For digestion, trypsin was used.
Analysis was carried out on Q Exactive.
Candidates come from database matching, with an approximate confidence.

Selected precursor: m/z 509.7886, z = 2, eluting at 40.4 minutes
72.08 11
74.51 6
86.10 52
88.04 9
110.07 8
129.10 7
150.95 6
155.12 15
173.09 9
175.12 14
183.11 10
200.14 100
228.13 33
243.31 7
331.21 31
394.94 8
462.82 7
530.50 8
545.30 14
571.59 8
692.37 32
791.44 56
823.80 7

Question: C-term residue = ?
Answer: Residue: arginine (R).

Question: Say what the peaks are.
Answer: 200.14 = a2 | 791.44 = y7 | 86.10 = imm L/I | 228.13 = b2 | 692.37 = y6 | 331.21 = y3 | 175.12 = y1 | 545.30 = y5 | 72.08 = imm V | 88.04 = imm D

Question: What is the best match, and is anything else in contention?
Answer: NIVFVDGVR (confidence 0.99)

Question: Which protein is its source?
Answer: acetyl-CoA C-acyltransferase (LOC103511957, A0A1S3D5P3), residues 48 to 56.

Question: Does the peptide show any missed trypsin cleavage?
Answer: No missed cleavages.